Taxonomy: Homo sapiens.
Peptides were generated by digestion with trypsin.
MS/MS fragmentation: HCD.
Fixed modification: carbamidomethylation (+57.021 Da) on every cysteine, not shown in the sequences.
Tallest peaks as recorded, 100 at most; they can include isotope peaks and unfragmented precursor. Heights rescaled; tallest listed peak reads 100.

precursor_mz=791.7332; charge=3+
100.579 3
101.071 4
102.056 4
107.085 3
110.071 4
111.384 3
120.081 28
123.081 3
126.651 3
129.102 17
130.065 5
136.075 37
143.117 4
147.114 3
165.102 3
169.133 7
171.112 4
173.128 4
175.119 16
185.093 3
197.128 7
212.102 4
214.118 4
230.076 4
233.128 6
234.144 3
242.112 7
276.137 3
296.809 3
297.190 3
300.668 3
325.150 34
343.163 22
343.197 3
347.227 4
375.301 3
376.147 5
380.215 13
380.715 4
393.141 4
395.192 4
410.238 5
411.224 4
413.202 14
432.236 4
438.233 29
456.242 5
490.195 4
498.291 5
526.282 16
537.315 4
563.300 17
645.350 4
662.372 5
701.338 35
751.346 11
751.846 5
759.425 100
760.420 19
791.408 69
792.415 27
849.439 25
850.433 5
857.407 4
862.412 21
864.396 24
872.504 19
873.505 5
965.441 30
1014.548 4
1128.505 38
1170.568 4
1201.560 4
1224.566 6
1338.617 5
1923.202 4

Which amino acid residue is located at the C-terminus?
K, lysine.

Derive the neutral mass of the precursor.
2372.178 Da, i.e. (m/z − 1.00728) × 3.

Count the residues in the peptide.
The peptide has 20 residues.

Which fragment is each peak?
| m/z | ion |
|---|---|
| 147.114 | y1 +K |
| 234.144 | y2 +S |
| 347.227 | y3 +L |
| 563.300 | y5 +SE |
| 662.372 | y6 +V |
| 759.425 | y7 +P |
| 380.215 | y7^2+ |
| 872.504 | y8 +I |
| 276.137 | b2 +FQ |
| 432.236 | b3 +R |
| 645.350 | b5 +VN |
| 849.439 | b7 +FG |
| 1224.566 | b10 +PYD |
| 1338.617 | b11 +N |
| 751.346 | b12^2+ +Y |
| 129.102 | y1-H2O |
| 376.147 | int PYD |
| 393.141 | int YDN |
| 413.202 | int PVSE |
| 490.195 | int PYDN |
| 101.071 | Imm-Q |
| 102.056 | Imm-E |
| 120.081 | Imm-F |
| 136.075 | Imm-Y |
| 380.715 | y7^2+ iso1 |
| 751.846 | b12^2+ iso1 |
| 873.505 | y8 iso1 |

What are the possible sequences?
FQRVNFGPYDNYIPVSELSK
Probability correct: 99%
Alternatives: nothing close

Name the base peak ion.
m/z 759.425 is labelled y7, which refers to the last 7 residues (PVSELSK), charge 1+.

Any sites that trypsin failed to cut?
The missed-cleavage count is 1, with no cut after R3.

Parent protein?
Cylicin-2 (CYLC2, Q14093), residues 6 to 25.

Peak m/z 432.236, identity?
That peak, m/z 432.236, is b3: the first 3 residues (FQR), charge 1+.